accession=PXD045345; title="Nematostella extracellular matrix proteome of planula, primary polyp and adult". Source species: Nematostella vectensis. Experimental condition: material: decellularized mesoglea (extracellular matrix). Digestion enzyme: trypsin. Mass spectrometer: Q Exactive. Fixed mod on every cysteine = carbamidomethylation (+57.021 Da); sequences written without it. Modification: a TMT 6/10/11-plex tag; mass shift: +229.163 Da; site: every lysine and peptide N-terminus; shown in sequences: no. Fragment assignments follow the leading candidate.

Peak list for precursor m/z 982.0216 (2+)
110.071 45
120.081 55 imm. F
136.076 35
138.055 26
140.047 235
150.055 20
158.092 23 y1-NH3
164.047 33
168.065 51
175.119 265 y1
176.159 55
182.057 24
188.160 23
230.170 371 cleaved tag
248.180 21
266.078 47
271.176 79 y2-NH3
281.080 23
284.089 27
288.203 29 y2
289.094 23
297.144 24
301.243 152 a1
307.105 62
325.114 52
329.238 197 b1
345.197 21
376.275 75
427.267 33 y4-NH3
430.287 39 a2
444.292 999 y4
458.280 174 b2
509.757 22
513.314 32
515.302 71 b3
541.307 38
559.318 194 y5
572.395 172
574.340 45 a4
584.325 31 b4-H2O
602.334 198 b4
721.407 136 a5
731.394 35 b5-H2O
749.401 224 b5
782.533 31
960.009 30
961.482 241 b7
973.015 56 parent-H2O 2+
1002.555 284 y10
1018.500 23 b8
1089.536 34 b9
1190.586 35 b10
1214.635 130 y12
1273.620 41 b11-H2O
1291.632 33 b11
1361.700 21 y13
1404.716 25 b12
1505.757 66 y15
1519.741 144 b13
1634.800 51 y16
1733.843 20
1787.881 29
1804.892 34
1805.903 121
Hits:
1. VEGSFPDGATTIN[Deamidated]GVLR | almost certain, 99%
PTMs: deamidation on N13
Molecular formula: C83[13C]4H140N21[15N]O29
Calculated monoisotopic mass: 1962.0261 Da
Precursor error: +1.3 ppm
Share of listed intensity explained: 76%
Bond coverage: 14 of 16
Source protein: Perl (perl, A0A0F6QLW1)
Position in protein: 1194-1210
Neutral mass: 1962.029 Da
Order not fixed by the main ion series: P6-D7, G14-V15